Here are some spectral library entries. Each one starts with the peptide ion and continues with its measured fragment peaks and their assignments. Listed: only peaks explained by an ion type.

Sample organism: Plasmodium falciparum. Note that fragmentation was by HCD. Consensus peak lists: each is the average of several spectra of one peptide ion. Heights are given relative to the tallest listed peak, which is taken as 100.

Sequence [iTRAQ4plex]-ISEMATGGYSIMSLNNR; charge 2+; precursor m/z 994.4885
136.076 19.3% immonium Y
145.109 54.9% whole tag
158.092 5.9% y1-NH3
175.119 20.5% y1
201.123 5.3% internal SI
230.198 15.6% a1
258.193 24.9% b1
272.135 5.8% y2-NH3
386.178 8.2% y3-NH3
403.205 8.7% y3
446.273 22.0% a3
456.258 13.9% b3-H2O
474.268 100.0% b3
516.290 9.2% y4
577.314 19.4% a4
603.322 19.7% y5
605.309 64.8% b4
676.346 34.0% b5
734.362 15.5% y6
759.383 10.4% b6-H2O
777.394 4.5% b6
847.444 8.7% y7
891.435 6.1% b8
934.477 14.1% y8
1097.533 4.7% y9
1154.561 6.4% y10
1211.582 16.7% y11
1312.632 13.6% y12
1383.667 11.9% y13
Conf.: 99%

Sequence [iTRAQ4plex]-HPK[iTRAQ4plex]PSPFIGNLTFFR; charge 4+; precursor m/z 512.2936
145.109 26.0% whole tag
175.119 33.6% y1
228.135 14.0% internal NL
282.168 30.9% b1
305.161 20.9% y2-NH3
322.188 24.9% y2
326.214 22.2% b3^2+
409.251 42.2% b5-H2O^2+
418.256 29.0% b5^2+
469.256 87.2% y3
540.317 96.3% b7^2+
570.304 100.0% y4
596.859 13.4% b8^2+
625.370 23.0% b9^2+
682.392 30.5% b10^2+
797.429 13.7% y6
798.465 23.7% internal PK[iTRAQ4plex]PSPF
837.428 26.6% y7-NH3
854.454 32.2% y7
Conf.: 99%

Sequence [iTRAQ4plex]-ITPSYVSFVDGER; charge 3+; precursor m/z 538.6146
102.055 8.4% immonium E
136.076 100.0% immonium Y
145.109 22.1% whole tag
158.093 10.9% y1-NH3
169.098 5.7% internal VS-H2O
175.120 43.4% y1
187.072 4.6% internal GE
187.109 5.5% internal VS
207.114 34.2% internal SF-CO
230.199 6.5% a1
235.109 12.5% internal SF
258.195 15.9% b1
302.100 4.1% internal DGE
344.159 6.5% y3-NH3
359.243 38.2% b2
361.185 89.6% y3
459.186 11.1% y4-NH3
476.213 48.2% y4
515.335 4.6% a4
525.319 33.7% b4-H2O
543.329 37.4% b4
575.282 40.7% y5
678.399 16.5% a5
688.383 23.3% b5-H2O
706.394 24.0% b5
722.351 17.3% y6
805.464 4.4% b6
809.384 40.2% y7
874.485 8.9% b7-H2O
Conf.: 99%

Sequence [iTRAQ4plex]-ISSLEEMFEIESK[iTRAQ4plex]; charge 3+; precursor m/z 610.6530
145.108 24.9% whole tag
215.140 15.8% internal LE-CO
230.199 7.2% a1
243.135 8.2% internal LE
249.124 11.4% internal FE-CO
258.194 15.1% b1
277.119 21.5% internal FE
291.216 72.1% y1
378.248 100.0% y2
414.249 15.6% b3-H2O
432.259 24.0% b3
489.281 32.0% y3-H2O
507.292 51.8% y3
517.349 10.9% a4
527.334 23.2% b4-H2O
545.344 20.0% b4
620.377 29.8% y4
674.388 45.3% b5
731.410 7.7% y5-H2O
749.420 12.6% y5
803.431 77.1% b6
934.472 16.3% b7
Conf.: 99%

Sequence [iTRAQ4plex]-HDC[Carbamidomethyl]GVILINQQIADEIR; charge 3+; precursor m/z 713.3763
110.072 20.6% immonium H
145.109 25.4% whole tag
158.093 13.0% y1-NH3
175.120 60.2% y1
187.072 11.0% internal AD
199.182 20.7% internal IL-CO
227.177 12.8% internal IL
228.136 15.2% internal IN
243.110 26.4% internal NQ
245.078 13.2% internal DE
271.178 12.4% y2-NH3
282.170 13.5% b1
288.205 73.5% y2
307.629 14.0% b4^2+
316.116 13.8% internal ADE
357.162 22.8% b5^2+
371.170 14.5% internal NQQ
397.198 24.3% b2
413.705 19.9% b6^2+
417.249 60.7% y3
532.276 22.1% y4
603.314 67.6% y5
614.252 56.7% b4
716.399 54.1% y6
826.405 100.0% b6
844.459 23.7% y7
939.491 32.9% b7
955.493 11.0% y8-NH3
972.517 14.2% y8
1069.534 10.5% y9-NH3
1086.561 32.0% y9
Conf.: 99%

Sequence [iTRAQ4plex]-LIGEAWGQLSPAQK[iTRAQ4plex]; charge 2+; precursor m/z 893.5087
145.109 36.9% whole tag
159.092 6.3% immonium W
230.199 14.1% a1
258.194 34.8% b1
291.215 47.2% y1
297.156 4.4% internal PAQ
371.278 15.4% b2
401.264 6.9% y2-H2O
402.247 15.5% y2-NH3
419.275 14.5% y2
428.300 13.6% b3
490.312 8.6% y3
529.348 10.8% a4
557.343 53.4% b4
587.365 100.0% y4
628.380 57.9% b5
674.397 41.6% y5
786.467 7.9% a6
787.481 17.5% y6
814.461 8.8% b6
871.483 10.3% b7
898.515 4.2% y7-NH3
915.541 4.4% y7
955.537 3.8% y8-NH3
972.562 26.0% y8
999.541 13.3% b8
1112.626 5.6% b9
1158.642 13.1% y9
1199.659 3.7% b10
1229.679 8.5% y10
1415.742 6.5% y12
Conf.: 99%